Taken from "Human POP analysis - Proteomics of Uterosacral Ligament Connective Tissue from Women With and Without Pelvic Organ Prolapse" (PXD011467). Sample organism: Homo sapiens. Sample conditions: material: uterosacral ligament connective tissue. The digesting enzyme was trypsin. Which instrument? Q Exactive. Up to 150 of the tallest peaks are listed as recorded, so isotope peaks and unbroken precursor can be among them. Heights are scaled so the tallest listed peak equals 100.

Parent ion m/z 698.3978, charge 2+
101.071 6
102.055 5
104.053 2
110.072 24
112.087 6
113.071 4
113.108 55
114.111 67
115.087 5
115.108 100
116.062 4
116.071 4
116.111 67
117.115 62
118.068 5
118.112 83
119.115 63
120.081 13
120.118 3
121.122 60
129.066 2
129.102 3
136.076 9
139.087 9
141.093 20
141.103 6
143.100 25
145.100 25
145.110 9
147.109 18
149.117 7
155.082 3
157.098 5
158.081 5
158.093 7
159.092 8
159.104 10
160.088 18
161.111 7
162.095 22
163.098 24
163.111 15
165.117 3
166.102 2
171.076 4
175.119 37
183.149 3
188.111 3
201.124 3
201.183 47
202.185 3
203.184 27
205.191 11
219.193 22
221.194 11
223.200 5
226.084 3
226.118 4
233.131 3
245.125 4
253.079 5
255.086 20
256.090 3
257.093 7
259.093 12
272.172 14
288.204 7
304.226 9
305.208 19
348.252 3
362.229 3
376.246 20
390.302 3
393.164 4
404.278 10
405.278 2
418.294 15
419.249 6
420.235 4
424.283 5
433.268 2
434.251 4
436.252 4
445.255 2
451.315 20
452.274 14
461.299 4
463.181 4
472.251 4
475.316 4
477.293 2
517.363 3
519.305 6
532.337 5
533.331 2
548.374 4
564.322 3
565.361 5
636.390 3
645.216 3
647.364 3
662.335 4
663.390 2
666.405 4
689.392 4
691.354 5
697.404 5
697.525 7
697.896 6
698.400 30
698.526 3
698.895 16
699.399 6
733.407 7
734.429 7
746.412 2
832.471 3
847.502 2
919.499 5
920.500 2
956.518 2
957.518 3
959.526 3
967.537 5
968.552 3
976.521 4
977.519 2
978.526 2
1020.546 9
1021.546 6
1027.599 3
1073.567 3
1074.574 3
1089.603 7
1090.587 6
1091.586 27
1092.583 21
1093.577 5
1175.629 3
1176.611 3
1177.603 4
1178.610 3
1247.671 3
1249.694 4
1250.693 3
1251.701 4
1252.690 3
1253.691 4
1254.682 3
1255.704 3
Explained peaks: 112.087 imm R-NH3 | 113.108 tag reporter | 114.111 tag reporter | 115.108 tag reporter | 116.111 tag reporter | 117.115 tag reporter | 118.112 tag reporter | 119.115 tag reporter | 120.118 tag reporter | 121.122 tag reporter | 158.093 y(1)-NH3 | 159.092 imm W | 175.119 y(1) | 245.125 y(2)-NH3 | 348.252 a(1) | 376.246 b(1) | 477.293 b(2) | 564.322 b(3) | 663.390 b(4) | 689.392 precursor-H2O++ | 698.400 precursor++ | 698.895 precursor++ isotope | 699.399 precursor++ 2nd isotope | 733.407 y(6) | 734.429 b(5) | 832.471 y(7) | 847.502 b(6) | 919.499 y(8) | 920.500 y(8) isotope | 1020.546 y(9) | 1021.546 y(9) isotope
Top candidate: (itraq8)-ATSVALTWSR
Match probability: 90%
Elemental formula: C55[13C]7H102N17[15N]O18; Precursor error: -1.0 ppm; Cleavages seen: 7 of 9; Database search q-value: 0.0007; Neutral mass: 1394.781 Da; Stretches of unproven order: T7-S9